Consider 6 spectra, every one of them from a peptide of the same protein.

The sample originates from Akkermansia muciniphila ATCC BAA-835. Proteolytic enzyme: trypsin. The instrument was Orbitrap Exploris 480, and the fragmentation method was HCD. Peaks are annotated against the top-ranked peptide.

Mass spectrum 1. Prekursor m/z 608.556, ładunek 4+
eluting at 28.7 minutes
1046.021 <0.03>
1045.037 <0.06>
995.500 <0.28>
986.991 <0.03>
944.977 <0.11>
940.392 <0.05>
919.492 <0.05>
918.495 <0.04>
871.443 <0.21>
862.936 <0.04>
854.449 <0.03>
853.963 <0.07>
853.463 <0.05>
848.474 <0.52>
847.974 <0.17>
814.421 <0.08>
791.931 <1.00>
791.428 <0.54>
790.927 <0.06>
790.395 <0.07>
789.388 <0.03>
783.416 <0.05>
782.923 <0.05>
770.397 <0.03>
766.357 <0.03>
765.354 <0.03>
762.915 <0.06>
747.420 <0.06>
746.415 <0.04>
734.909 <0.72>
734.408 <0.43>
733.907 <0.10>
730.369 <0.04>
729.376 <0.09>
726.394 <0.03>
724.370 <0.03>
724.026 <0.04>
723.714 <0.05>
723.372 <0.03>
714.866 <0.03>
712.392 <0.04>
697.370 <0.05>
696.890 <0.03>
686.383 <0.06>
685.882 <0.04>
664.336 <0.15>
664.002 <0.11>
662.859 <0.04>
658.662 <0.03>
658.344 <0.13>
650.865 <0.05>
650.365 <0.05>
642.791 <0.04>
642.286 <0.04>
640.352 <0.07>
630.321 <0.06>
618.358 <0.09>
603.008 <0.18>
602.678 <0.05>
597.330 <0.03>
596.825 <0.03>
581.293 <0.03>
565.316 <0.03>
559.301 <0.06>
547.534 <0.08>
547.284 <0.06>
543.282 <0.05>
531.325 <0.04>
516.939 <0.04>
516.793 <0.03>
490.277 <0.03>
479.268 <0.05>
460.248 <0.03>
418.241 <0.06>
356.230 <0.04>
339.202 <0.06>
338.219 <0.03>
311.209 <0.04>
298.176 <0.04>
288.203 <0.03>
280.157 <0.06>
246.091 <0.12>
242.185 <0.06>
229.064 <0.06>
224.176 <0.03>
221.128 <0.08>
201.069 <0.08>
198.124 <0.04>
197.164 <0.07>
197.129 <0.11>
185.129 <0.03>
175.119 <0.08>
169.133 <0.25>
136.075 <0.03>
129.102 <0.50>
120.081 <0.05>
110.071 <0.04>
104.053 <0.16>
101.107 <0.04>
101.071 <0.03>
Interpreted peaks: 101.07 = Q immonium, 104.05 = M immonium, 110.07 = H immonium, 120.08 = F immonium, 175.12 = y1, 229.06 = b2-NH3, 246.09 = b2, 298.18 = int. PVT, 418.24 = y4, 531.33 = y5, 543.28 = y15^3+, 547.28 = y20^4+, 547.53 = y20^4+ isotope, 581.29 = y16^3+, 618.36 = y6, 630.32 = y17^3+, 662.86 = y12^2+, 664.00 = y18^3+, 664.34 = y18^3+ isotope, 712.39 = y13^2+, 729.38 = y20^3+, 746.42 = y7, 762.92 = y14^2+, 766.36 = b14-NH3^2+, 814.42 = y15^2+, 862.94 = y16-NH3^2+, 871.44 = y16^2+, 944.98 = y17^2+, 986.99 = y18-NH3^2+, 995.50 = y18^2+, 1045.04 = y19^2+
Best hit: MNPVTFNCTVLRDGHQSLAATR
Confidence: 99%

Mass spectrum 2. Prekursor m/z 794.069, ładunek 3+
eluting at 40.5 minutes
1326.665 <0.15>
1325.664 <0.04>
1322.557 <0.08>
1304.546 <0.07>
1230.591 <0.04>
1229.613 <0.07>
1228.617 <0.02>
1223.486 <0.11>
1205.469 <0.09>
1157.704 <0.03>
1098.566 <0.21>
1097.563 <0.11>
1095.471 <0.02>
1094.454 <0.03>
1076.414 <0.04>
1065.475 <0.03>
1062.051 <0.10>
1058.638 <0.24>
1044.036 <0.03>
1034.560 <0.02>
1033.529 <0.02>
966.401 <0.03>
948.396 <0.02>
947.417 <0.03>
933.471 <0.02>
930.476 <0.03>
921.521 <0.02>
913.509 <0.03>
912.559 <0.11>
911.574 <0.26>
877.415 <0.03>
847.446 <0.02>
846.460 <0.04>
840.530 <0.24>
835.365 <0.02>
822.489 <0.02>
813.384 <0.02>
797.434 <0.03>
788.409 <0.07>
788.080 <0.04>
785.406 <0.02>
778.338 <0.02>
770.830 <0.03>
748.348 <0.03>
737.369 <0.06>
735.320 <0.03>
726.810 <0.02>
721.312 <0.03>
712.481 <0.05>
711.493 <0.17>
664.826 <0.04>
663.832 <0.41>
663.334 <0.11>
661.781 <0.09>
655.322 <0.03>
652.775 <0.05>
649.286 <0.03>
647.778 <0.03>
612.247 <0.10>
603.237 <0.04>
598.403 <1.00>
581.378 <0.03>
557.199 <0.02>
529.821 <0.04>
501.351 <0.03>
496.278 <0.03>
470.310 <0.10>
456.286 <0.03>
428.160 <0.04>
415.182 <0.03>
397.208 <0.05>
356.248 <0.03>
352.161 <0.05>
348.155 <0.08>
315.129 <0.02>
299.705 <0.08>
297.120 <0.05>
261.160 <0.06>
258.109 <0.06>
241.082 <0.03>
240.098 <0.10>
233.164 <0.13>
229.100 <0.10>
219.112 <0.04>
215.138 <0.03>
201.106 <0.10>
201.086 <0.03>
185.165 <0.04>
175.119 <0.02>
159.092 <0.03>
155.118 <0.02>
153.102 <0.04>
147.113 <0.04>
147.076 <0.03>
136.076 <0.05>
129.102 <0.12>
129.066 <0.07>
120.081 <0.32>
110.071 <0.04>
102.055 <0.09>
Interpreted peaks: 102.06 = a1, 120.08 = F immonium, 129.10 = y1-H2O, 147.11 = y1, 201.09 = int. AE, 219.11 = int. FA, 240.10 = b2-H2O, 241.08 = b2-NH3, 258.11 = b2, 297.12 = b3-H2O, 299.71 = y5^2+, 315.13 = b3, 348.16 = int. FAE, 356.25 = y6^2+, 428.16 = b4-H2O, 456.29 = y8^2+, 501.35 = y4, 529.82 = y9^2+, 557.20 = b5-H2O, 581.38 = y5-NH3, 598.40 = y5, 603.24 = b10-H2O^2+, 612.25 = b10^2+, 652.78 = b11-H2O^2+, 661.78 = b11^2+, 711.49 = y6, 726.81 = b12-NH3^2+, 735.32 = b12^2+, 770.83 = b13^2+, 835.37 = b14^2+, 840.53 = y7, 911.57 = y8, 1033.53 = y17^2+, 1058.64 = y9, 1062.05 = y18^2+, 1094.45 = b9, 1157.70 = y10, 1205.47 = b10-H2O, 1223.49 = b10, 1304.55 = b11-H2O, 1322.56 = b11
Best hit: EQGMEDKFEEVFAEIPVVRK
Confidence: 99%
Probable co-eluting peptide: IFPMWNSTIVSYK [z=2] - 261.16 = b2, 397.21 = y3, 496.28 = y4, 1097.56 = y9, 1325.66 = y11

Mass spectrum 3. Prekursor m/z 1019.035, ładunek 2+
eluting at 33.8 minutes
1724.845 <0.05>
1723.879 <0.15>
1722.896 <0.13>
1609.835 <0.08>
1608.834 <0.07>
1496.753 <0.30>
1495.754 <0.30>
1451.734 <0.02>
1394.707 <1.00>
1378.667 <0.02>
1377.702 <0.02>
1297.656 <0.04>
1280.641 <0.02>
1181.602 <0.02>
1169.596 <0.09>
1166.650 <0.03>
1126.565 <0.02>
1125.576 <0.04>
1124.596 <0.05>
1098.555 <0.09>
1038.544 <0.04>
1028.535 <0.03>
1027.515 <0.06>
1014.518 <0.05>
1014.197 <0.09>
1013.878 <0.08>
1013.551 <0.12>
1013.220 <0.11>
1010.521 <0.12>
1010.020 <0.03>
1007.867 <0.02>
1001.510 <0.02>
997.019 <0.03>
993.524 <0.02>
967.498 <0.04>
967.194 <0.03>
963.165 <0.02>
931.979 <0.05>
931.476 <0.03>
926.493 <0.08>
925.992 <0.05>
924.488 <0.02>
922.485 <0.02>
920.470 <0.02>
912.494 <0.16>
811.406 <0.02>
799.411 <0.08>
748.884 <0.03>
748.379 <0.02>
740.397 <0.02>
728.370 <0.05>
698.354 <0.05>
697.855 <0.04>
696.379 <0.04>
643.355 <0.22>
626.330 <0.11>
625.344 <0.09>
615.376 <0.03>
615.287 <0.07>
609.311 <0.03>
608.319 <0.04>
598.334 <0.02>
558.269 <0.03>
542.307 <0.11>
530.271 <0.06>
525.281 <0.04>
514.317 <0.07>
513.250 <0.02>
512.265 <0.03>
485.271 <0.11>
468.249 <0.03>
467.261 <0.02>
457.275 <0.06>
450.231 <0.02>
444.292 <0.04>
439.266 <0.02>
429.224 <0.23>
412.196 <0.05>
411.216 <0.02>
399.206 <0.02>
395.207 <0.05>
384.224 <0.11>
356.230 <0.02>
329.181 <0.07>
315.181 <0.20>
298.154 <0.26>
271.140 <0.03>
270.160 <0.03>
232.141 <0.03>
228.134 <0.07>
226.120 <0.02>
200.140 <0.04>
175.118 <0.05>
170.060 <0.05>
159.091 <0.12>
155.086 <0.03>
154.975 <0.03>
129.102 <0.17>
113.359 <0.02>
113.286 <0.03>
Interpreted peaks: 159.09 = W immonium, 175.12 = y1, 200.14 = int. NI-CO, 226.12 = int. PQ, 228.13 = int. NI, 232.14 = y2, 271.14 = int. QAA, 298.15 = b2-NH3, 315.18 = b2, 329.18 = int. NIT, 356.23 = int. KNI, 395.21 = y3, 411.22 = b3-H2O, 412.20 = b3-NH3, 429.22 = b3, 457.28 = int. KNIT, 514.32 = a4, 525.28 = b4-NH3, 542.31 = b4, 558.27 = y4, 615.29 = y5, 625.34 = b5-H2O, 626.33 = b5-NH3, 643.36 = b5, 697.86 = y13^2+, 698.35 = y13^2+ isotope, 728.37 = y6, 748.38 = y14^2+, 748.88 = y14^2+ isotope, 799.41 = y7, 912.49 = y8, 922.49 = b8-NH3, 925.99 = y17^2+, 926.49 = y17^2+ isotope, 931.98 = b17^2+, 993.52 = b9-NH3, 1010.02 = precursor-H2O^2+, 1010.52 = precursor-NH3^2+, 1027.52 = y9, 1098.56 = y10, 1125.58 = b10, 1169.60 = y11, 1280.64 = y12-NH3, 1297.66 = y12, 1394.71 = y13, 1495.75 = y14, 1496.75 = y14 isotope, 1608.83 = y15, 1609.84 = y15 isotope, 1722.90 = y16
Best hit: WKNITPQAADIALGYYGR
Confidence: 99%
Probable co-eluting peptide: LGPEEITRDIPNAGDEALKNLDHDGVIR [z=3] - 444.29 = y4, 696.38 = y6, 811.41 = y7, 924.49 = y8, 1124.60 = b10

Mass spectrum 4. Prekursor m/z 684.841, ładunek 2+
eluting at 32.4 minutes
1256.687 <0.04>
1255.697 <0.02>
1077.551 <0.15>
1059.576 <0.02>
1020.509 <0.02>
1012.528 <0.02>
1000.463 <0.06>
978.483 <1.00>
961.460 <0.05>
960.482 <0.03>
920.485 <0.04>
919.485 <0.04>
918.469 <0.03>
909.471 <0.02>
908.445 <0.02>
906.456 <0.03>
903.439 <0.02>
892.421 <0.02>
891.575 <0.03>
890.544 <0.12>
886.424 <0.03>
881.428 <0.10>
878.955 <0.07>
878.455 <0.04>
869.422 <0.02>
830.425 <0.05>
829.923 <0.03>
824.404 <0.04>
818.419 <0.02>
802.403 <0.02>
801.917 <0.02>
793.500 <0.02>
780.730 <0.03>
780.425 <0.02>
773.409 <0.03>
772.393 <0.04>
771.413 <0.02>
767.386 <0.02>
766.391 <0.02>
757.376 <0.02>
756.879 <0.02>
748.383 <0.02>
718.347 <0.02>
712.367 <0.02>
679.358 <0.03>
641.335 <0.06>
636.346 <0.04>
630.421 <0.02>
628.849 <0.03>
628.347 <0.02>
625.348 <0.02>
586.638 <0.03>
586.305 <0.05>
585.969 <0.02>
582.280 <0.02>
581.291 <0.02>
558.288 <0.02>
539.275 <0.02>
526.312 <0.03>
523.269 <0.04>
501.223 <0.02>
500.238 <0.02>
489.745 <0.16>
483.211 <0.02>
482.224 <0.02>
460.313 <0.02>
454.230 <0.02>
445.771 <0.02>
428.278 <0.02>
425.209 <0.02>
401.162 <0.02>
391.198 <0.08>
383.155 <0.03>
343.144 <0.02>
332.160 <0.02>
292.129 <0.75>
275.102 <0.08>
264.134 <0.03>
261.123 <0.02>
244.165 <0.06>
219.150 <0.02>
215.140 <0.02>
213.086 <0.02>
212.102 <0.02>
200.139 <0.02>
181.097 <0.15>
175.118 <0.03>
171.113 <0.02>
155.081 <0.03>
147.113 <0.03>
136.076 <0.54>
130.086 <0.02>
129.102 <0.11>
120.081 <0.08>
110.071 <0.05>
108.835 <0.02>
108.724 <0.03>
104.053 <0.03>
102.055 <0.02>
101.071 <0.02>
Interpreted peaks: 101.07 = Q immonium, 104.05 = M immonium, 120.08 = F immonium, 136.08 = Y immonium, 155.08 = int. PG, 175.12 = y1, 212.10 = int. PGG, 264.13 = a2, 275.10 = b2-NH3, 292.13 = b2, 343.14 = int. PGGM, 391.20 = b3, 489.75 = y9^2+, 539.28 = y10^2+, 636.35 = y5, 767.39 = y6, 824.40 = y7, 881.43 = y8, 961.46 = y9-NH3, 978.48 = y9, 1077.55 = y10
Best hit: YQVPGGMLSNFR
Confidence: 99%
Probable co-eluting peptide: ARQAVDMNNYPYAVSLLK [z=3] - 147.11 = y1, 460.31 = y4, 526.31 = b5, 630.42 = y6, 641.34 = b6, 886.42 = b8, 1000.46 = b9

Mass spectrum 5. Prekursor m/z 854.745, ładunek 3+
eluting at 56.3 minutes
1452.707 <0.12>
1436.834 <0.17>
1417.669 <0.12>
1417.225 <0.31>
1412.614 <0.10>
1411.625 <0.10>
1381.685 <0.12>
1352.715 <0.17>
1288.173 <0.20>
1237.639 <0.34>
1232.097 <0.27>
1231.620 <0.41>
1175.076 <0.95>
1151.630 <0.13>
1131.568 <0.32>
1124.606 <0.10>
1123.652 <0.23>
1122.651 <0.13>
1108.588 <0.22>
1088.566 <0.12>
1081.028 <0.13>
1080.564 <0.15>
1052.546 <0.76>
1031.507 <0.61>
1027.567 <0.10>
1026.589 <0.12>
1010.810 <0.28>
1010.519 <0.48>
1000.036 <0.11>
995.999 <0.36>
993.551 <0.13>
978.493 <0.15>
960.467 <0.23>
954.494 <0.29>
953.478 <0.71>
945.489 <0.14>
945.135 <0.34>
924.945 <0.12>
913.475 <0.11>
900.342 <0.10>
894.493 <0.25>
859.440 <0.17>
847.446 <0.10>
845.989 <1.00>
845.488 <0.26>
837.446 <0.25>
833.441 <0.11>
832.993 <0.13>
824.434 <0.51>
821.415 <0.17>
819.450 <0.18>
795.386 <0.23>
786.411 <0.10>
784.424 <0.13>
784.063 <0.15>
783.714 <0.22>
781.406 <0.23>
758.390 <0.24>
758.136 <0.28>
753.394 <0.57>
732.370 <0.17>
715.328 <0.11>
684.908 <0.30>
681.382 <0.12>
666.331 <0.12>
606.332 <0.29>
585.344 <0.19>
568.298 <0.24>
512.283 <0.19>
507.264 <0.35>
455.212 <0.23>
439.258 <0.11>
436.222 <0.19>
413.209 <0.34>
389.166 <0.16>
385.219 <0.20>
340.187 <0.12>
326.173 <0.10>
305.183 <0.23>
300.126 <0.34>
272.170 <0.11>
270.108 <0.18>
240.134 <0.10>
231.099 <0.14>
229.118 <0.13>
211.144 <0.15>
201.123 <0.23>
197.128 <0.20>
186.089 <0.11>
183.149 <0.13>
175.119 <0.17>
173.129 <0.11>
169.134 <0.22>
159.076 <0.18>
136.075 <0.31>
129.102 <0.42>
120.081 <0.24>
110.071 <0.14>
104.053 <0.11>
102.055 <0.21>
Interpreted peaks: 102.06 = E immonium, 104.05 = M immonium, 120.08 = F immonium, 129.10 = y1-H2O, 136.08 = Y immonium, 186.09 = b2, 201.12 = y2-NH3, 300.13 = b3, 305.18 = y3, 385.22 = a4, 413.21 = b4, 436.22 = y4, 507.26 = y5, 512.28 = b5, 606.33 = y6, 715.33 = b7-NH3, 732.37 = b7, 753.39 = y7, 824.43 = y8, 953.48 = y9, 1052.55 = y10, 1151.63 = y11, 1381.69 = y13, 1411.63 = b13, 1452.71 = y14
Best hit: GQNIVGYTNYADDVVEAFVAMSAK
Confidence: 99%

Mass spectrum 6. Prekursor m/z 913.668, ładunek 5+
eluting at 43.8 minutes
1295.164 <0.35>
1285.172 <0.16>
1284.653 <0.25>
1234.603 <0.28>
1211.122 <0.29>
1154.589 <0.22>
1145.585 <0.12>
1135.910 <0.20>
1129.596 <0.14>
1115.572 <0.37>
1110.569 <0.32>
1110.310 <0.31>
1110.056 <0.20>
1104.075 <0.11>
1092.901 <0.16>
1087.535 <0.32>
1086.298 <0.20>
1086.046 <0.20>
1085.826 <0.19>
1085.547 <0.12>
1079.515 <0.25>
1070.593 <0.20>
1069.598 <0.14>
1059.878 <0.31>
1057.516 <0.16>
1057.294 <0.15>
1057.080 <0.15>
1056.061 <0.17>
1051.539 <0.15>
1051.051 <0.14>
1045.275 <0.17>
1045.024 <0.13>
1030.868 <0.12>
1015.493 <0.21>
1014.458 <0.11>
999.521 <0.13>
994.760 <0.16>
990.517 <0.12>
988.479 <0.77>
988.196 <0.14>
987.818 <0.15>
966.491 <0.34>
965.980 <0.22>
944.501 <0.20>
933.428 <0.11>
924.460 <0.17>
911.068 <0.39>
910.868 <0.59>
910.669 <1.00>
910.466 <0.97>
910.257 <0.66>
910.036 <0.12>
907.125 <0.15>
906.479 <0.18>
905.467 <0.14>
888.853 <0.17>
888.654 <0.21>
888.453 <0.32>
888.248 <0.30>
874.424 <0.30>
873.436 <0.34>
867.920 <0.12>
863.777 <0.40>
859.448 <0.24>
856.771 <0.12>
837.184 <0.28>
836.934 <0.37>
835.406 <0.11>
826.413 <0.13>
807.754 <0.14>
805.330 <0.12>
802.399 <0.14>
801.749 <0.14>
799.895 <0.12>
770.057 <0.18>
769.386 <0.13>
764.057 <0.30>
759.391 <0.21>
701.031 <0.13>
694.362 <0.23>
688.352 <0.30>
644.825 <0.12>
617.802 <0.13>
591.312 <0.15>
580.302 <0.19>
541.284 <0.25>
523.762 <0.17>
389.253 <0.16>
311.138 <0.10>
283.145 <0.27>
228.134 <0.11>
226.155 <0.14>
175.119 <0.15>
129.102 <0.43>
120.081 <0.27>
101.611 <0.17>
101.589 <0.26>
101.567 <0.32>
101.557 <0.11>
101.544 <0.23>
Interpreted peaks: 120.08 = F immonium, 175.12 = y1, 226.16 = b2, 228.13 = int. GLG, 389.25 = y3, 523.76 = b9^2+, 580.30 = b10^2+, 591.31 = y5, 644.83 = b11^2+, 694.36 = b12^2+, 701.03 = y19^3+, 799.90 = y14^2+, 802.40 = b14^2+, 805.33 = b7, 863.78 = y23^3+, 867.92 = b15^2+, 873.44 = y15^2+, 906.48 = y24^3+, 910.26 = precursor-NH3^5+, 910.47 = precursor-NH3^5+ isotope, 910.67 = precursor-NH3^5+ 2nd isotope, 910.87 = precursor-NH3^5+ 3rd isotope, 924.46 = b16^2+, 933.43 = b8, 965.98 = y17^2+, 1015.49 = y9-H2O, 1030.87 = y27^3+, 1051.05 = y19^2+, 1059.88 = y28^3+, 1092.90 = y29^3+, 1115.57 = y20^2+, 1135.91 = y30^3+, 1295.16 = y23^2+
Best hit: KPDYDADKLIEVSEMLKPVYEGLGKFASHRNEVVDSDTLR
Confidence: 99%
Probable co-eluting peptide: FYPGEKKNDPEFAKSLLGNATLFVNDAFGTAHR [z=4] - 311.14 = b2, 541.28 = y5, 688.35 = y6, 759.39 = y7, 874.42 = y8, 1079.52 = b9, 1087.54 = y10, 1234.60 = y11

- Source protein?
  Methylmalonyl-CoA carboxytransferase (Amuc_2034, B2UP73).

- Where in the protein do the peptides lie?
  MNPVTFNCTVLRDGHQSLAATR (1-22), GQNIVGYTNYADDVVEAFVAMSAK (84-107), KPDYDADKLIEVSEMLKPVYEGLGKFASHRNEVVDSDTLR (255-294), YQVPGGMLSNFR (295-306), EQGMEDKFEEVFAEIPVVRK (311-330), WKNITPQAADIALGYYGR (358-375).

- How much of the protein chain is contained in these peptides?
  136 of 507 residues; coverage 27%.